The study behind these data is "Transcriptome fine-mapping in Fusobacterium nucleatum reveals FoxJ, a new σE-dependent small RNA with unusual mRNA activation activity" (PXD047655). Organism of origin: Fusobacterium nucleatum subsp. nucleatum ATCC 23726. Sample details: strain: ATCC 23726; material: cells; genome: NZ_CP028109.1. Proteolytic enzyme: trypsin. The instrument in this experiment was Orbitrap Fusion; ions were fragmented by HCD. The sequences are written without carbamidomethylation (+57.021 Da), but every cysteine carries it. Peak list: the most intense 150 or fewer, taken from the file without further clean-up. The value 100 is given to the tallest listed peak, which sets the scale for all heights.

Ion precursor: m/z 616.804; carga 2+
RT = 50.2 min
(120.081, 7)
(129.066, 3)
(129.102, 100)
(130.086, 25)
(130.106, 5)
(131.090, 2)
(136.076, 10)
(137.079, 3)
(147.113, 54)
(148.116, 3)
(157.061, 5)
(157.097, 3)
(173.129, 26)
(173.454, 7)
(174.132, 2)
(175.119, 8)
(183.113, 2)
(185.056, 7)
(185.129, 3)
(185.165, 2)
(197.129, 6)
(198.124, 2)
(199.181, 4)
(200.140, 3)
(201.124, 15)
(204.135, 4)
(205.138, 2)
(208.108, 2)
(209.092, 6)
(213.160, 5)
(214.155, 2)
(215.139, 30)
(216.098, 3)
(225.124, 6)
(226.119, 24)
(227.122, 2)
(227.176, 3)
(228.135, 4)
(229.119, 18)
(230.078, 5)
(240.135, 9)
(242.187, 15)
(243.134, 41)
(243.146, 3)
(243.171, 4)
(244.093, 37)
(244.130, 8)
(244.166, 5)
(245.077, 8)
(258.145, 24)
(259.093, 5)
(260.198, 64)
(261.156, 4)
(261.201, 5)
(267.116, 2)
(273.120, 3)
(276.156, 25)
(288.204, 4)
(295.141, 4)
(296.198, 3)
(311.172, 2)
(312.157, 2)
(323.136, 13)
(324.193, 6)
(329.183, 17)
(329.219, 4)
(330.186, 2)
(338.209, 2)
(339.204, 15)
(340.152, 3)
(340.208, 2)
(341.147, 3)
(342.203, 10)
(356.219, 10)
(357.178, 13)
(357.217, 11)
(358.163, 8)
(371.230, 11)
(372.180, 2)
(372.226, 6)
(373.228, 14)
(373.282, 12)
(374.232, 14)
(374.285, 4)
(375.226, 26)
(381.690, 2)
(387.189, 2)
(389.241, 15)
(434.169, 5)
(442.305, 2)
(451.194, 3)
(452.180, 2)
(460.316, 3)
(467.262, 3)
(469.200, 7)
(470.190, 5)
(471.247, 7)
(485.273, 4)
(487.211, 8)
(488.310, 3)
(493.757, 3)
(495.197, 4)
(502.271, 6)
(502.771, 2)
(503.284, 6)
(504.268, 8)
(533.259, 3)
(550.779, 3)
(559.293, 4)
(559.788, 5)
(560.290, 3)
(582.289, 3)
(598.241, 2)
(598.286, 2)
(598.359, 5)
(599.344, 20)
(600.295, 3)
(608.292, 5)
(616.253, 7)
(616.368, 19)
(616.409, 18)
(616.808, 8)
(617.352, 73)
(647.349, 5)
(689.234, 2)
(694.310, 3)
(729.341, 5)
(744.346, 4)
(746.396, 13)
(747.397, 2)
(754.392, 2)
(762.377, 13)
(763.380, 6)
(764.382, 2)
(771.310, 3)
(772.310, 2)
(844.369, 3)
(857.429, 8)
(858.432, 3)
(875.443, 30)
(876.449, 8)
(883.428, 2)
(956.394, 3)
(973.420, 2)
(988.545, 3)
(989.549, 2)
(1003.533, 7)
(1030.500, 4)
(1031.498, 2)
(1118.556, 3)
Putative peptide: NN[Deamidated]KEEIDELK
Certainty: 0.80
Next best: N[Deamidated]NKEEIDELK [0.20]
The site of the modification is ambiguous.
From protein: Uncharacterized protein (HMPREF0397_1121, D5RD36) | Protein positions: 33-42 | Organism: Fusobacterium nucleatum
Annotation for the first candidate: 129.102 y1-H2O, 260.198 y2, 147.113 y1, 875.443 y7, 130.086 y1-NH3, 599.344 y5-H2O, 242.187 y2-H2O, 389.241 y3, 746.396 y6, 371.230 y3-H2O, 876.449 y7 isotope, 504.268 y4, 358.163 int(EID), 857.429 y7-H2O, 487.211 b4, 616.808 prec²⁺, 1003.533 y8, 469.200 b4-H2O, 471.247 int(IDEL), 502.271 y8²⁺, 261.201 y2 isotope, 230.078 b2, 608.292 prec-NH3²⁺, 470.190 b4-NH3, 559.788 y9²⁺, 729.341 b6, 130.106 y1-H2O isotope, 243.171 y2-NH3, 340.152 int(EID-H2O), 858.432 y7-H2O isotope, 844.369 b7, 1118.556 y9, 560.290 y9²⁺ isotope, 148.116 y1 isotope, 550.779 y9-H2O²⁺, 341.147 b3-NH3, 493.757 y8-NH3²⁺, 956.394 b8-NH3, 973.420 b8, 372.180 int(EEI), 747.397 y6 isotope, 502.771 y8²⁺ isotope, 131.090 y1-NH3 isotope, 387.189 int(KEE)